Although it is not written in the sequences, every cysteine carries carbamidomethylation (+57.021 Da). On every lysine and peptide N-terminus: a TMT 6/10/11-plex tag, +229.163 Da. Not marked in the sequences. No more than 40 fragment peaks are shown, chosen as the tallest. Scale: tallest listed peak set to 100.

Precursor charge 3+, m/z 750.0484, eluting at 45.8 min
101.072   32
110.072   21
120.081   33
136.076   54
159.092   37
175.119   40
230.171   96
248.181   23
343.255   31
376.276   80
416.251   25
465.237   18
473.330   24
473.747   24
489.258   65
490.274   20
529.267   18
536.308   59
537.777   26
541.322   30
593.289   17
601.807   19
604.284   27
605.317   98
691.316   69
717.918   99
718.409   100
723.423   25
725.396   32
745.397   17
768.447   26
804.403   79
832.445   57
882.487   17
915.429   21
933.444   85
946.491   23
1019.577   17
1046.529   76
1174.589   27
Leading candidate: M(ox)LDINNQQLELSDWQR (confidence 0.99)
Elemental formula: C93[13C]4H155N26[15N]O32S
Precursor mass error: +3.4 ppm
Backbone bonds with an ion: 11 of 15
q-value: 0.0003
Taxon: Rattus norvegicus
Measured neutral mass: 2247.123 Da
Residues whose order the peaks leave open: M1-D3, I4-N5, W14-Q15
Annotated peaks:
605.317 → b(3)
230.171 → tag ion
933.444 → y(7)
804.403 → y(6)
1046.529 → y(8)
691.316 → y(5)
489.258 → y(3)
832.445 → b(5)
175.119 → y(1)
159.092 → imm W
101.072 → imm Q
541.322 → b(3)-64
604.284 → y(4)
1174.589 → y(9)
768.447 → b(5)-64
946.491 → b(6)
915.429 → y(7)-18
882.487 → b(6)-64

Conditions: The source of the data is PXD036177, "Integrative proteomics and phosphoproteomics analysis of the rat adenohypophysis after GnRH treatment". The sample was prepared from Rattus norvegicus. Experimental condition: material: adenohypophysis; multiplexed conditions: negative control and GnRH (gonadorelin) treated. Digest: trypsin. Spectra were recorded on Q Exactive HF using HCD fragmentation.